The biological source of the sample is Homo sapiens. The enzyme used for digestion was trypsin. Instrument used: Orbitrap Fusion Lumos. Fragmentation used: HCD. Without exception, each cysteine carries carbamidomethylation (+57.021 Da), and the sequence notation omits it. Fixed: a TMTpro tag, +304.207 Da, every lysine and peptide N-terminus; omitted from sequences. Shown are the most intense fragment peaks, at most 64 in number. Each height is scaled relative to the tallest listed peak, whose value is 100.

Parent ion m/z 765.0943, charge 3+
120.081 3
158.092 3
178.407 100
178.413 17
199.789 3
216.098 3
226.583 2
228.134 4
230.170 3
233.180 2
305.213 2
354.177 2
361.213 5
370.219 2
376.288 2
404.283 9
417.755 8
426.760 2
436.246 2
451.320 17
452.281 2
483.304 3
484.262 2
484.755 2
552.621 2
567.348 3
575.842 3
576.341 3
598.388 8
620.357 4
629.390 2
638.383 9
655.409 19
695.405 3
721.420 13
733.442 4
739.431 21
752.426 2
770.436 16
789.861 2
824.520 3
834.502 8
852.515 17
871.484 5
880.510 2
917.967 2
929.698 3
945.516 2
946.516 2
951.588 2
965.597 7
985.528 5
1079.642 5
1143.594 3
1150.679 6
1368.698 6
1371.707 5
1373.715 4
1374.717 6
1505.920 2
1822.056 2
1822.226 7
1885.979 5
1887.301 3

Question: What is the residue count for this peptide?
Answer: Residue count: 16.

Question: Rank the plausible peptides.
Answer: VYATILNAGTNTDGFK (prob. 0.99)

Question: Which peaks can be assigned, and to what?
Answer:
y1 +K 451.32
y2 +F 598.39
y3 +G 655.41
y4 +D 770.44
y5 +T 871.48
y5^2 436.25
y6 +N 985.53
y8 +GT 1143.59
b1 +V 404.28
b2 +Y 567.35
b3 +A 638.38
b4 +T 739.43
b5 +I 852.52
b6 +L 965.60
b7 +N 1079.64
b8 +A 1150.68
y4-18 752.43
y6-18^2 484.26
y6-17^2 484.76
b4-18 721.42
b5-18 834.50
a1 376.29
a5 824.52
int(TN) 216.10
int(LN) 228.13
imm. F 120.08
cleaved tag 305.21

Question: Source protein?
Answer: Fatty acid synthase (FASN, P49327), residues 242 to 257.

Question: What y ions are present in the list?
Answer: y1, y2, y3, y4, y5, y6 and y8.

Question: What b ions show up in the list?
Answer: b1, b2, b3, b4, b5, b6, b7 and b8.

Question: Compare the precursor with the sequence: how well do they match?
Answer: We calculate m/z 765.0943, so the error is 0.0 ppm.